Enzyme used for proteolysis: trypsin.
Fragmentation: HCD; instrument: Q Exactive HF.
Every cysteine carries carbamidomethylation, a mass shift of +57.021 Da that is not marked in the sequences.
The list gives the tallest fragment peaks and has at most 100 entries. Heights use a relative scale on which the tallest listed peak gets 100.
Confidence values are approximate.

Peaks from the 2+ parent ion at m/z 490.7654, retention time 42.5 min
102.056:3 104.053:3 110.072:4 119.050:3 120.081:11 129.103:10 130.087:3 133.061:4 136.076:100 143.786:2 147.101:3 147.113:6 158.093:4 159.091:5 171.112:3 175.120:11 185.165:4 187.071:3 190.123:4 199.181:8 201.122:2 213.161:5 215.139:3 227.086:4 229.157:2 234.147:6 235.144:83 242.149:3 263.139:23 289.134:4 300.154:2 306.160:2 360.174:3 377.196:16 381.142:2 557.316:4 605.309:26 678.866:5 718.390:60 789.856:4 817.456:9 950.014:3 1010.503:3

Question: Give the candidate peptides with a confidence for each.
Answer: YVLLDAMR
Posterior probability: 0.99

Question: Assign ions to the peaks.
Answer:
* 175.12 = y1
* 306.16 = y2
* 377.20 = y3
* 605.31 = y5
* 718.39 = y6
* 817.46 = y7
* 263.14 = b2
* 158.09 = y1-NH3
* 289.13 = y2-NH3
* 360.17 = y3-NH3
* 235.14 = a2
* 185.17 = VL-CO internal
* 187.07 = DA internal
* 213.16 = VL internal
* 300.15 = LDA internal
* 104.05 = imm(M)
* 136.08 = imm(Y)